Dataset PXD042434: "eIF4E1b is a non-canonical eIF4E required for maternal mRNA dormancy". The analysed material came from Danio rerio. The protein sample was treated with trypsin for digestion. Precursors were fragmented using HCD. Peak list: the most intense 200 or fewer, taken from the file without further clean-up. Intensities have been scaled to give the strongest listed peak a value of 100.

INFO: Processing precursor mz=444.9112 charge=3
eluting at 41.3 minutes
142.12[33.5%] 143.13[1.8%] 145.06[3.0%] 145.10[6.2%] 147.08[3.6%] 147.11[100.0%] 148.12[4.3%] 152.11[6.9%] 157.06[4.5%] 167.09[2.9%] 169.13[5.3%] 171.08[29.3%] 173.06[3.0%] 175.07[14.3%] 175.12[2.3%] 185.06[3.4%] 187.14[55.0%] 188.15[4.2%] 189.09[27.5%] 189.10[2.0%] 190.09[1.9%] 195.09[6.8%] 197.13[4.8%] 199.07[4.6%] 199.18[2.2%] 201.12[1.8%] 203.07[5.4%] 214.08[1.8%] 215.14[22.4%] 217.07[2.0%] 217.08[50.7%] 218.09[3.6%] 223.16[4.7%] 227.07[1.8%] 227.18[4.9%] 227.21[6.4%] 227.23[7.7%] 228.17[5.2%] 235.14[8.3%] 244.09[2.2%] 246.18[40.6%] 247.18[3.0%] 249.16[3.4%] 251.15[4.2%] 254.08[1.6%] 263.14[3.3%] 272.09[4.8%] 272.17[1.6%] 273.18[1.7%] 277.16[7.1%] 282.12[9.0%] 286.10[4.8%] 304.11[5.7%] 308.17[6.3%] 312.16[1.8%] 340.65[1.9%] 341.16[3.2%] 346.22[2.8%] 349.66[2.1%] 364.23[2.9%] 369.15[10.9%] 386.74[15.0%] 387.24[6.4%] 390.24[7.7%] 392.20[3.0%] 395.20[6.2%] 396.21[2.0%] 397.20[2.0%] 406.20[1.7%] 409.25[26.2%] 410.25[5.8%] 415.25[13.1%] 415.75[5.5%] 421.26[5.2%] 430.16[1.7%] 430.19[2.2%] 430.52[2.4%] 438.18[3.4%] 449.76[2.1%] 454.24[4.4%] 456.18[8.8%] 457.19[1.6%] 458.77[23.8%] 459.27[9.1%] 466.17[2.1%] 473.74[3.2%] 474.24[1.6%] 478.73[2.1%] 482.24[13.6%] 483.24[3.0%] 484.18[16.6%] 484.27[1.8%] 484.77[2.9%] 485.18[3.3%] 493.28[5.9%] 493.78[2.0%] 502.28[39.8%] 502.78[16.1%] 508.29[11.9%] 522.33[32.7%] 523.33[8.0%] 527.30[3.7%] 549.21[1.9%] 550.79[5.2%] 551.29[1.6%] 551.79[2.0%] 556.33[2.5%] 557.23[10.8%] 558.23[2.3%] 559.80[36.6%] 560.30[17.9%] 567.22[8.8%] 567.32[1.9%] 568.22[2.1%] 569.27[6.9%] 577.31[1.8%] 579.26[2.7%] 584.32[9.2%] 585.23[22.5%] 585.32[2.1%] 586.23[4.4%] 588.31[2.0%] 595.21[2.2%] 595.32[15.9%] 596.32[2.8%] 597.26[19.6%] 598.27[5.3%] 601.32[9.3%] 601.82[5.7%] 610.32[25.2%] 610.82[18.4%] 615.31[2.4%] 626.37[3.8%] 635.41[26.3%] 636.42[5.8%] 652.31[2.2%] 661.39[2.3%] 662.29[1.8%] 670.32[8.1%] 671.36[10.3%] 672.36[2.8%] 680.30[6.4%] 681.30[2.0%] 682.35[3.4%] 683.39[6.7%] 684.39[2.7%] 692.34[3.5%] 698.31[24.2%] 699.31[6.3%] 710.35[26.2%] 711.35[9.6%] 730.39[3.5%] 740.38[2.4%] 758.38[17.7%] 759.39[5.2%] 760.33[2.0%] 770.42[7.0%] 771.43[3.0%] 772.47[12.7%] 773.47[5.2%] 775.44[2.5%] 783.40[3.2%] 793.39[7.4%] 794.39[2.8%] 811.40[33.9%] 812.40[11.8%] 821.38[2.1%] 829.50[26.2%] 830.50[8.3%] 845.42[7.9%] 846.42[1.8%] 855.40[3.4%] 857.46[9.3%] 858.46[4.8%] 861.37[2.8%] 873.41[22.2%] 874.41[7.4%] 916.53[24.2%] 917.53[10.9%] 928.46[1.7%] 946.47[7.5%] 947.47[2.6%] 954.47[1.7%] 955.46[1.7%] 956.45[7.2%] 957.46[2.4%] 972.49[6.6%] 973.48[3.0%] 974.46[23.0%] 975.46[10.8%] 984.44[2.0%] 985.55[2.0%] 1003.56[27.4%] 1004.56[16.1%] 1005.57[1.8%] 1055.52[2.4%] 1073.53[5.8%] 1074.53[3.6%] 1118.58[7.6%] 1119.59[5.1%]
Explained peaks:
- y1 +K, 147.11
- y2 +V, 246.18
- y3 +Y, 409.25
- y4 +L, 522.33
- y5 +I, 635.41
- y6 +H, 772.47
- y6(2+), 386.74
- y7 +G, 829.50
- y7(2+), 415.25
- y8 +S, 916.53
- y8(2+), 458.77
- y9 +S, 1003.56
- y9(2+), 502.28
- y10 +D, 1118.58
- y10(2+), 559.80
- y11(2+) +T, 610.32
- b2 +IT, 215.14
- b7, 698.31
- b7(2+), 349.66
- b8 +I, 811.40
- b8(2+), 406.20
- y2-H2O, 228.17
- y8-H2O(2+), 449.76
- y9-H2O, 985.55
- y9-H2O(2+), 493.28
- y10-H2O(2+), 550.79
- y11-H2O(2+), 601.32
- b2-H2O, 197.13
- b3-H2O, 312.16
- b7-H2O, 680.30
- b7-H2O(2+), 340.65
- b8-H2O, 793.39
- b8-H2O(2+), 397.20
- a2, 187.14
- a7, 670.32
- a8, 783.40
- internal SG, 145.06
- internal SS-CO, 147.08
- internal SS-H2O, 157.06
- internal GH-CO, 167.09
- internal SS, 175.07
- internal DS-H2O, 185.06
- internal TD-CO, 189.09
- internal GH, 195.09
- internal TD-H2O, 199.07
- internal IL-CO, 199.18
- internal DS, 203.07
- internal TD, 217.08
- internal HI-CO, 223.16
- internal IL, 227.18
- internal YV-CO, 235.14
- internal LY-CO, 249.16
- internal HI, 251.15
- internal YV, 263.14
- internal LY, 277.16
- internal SGH, 282.12
- internal TDS-H2O, 286.10
- internal TDS, 304.11
- internal GHI, 308.17
- internal HIL, 364.23
- internal SSGH, 369.15
- internal ILY, 390.24
- internal SGHI, 395.20
- internal GHIL, 421.26
- internal HILY, 527.30
- y1 isotope, 148.12
- a2 isotope, 188.15
- internal TD-CO isotope, 190.09
- internal TD isotope, 218.09
- y2 isotope, 247.18
- y6(2+) isotope, 387.24
- internal SGHI isotope, 396.21
- y3 isotope, 410.25
- y7(2+) isotope, 415.75
- y8(2+) isotope, 459.27
- y9-H2O(2+) isotope, 493.78
- y9(2+) isotope, 502.78
- y4 isotope, 523.33
- y10-H2O(2+) isotope, 551.29
- y10-H2O(2+) 2nd isotope, 551.79
- y10(2+) isotope, 560.30
- y11-H2O(2+) isotope, 601.82
- y11(2+) isotope, 610.82
- y5 isotope, 636.42
- b7-H2O isotope, 681.30
- b7 isotope, 699.31
- y6 isotope, 773.47
- b8-H2O isotope, 794.39
- b8 isotope, 812.40
- y7 isotope, 830.50
- y8 isotope, 917.53
- y9 isotope, 1004.56
- y9 2nd isotope, 1005.57
- y10 isotope, 1119.59
Best match: ITDSSGHILYVK
Probability correct: 99%
Molecular formula: C60H97N15O19
Backbone bonds with an ion: 11 of 11
Organism: Danio rerio
Order taken from the database: none